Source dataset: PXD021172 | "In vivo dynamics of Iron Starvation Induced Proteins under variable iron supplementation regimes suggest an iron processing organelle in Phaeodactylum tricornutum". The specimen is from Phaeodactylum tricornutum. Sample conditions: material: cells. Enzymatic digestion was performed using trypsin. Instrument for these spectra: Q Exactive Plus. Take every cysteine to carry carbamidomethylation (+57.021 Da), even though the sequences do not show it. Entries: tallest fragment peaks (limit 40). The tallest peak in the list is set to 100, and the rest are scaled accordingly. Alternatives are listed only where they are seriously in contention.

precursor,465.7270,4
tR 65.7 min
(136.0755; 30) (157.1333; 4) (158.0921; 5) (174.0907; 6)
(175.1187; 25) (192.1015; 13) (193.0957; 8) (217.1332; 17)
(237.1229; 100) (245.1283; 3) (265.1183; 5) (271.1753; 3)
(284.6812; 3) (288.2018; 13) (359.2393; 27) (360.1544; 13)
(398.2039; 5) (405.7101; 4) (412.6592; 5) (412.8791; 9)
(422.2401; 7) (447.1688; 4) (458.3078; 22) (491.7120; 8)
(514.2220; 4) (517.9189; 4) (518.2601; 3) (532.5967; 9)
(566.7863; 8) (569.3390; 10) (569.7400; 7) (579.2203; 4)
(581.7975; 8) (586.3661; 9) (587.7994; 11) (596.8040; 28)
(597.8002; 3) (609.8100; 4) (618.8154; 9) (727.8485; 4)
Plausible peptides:
- TYPFDPTVESVQVALR and a calcium ion in place of two protons (+37.947 Da), position not fixed by the fragments (40%)
- other (60%)
Measured neutral mass: 1858.879 Da
What each peak is:
mz,ion
175.1187,y1
288.2018,y2
359.2393,y3
458.3078,y4
586.3661,y5
618.8154,y11^2
265.1183,b2
158.0921,y1-17
271.1753,y2-17
569.3390,y5-17
609.8100,y11-18^2
237.1229,a2
217.1332,internal-PF-28
245.1283,internal-PF
360.1544,internal-PFD
136.0755,Imm-Y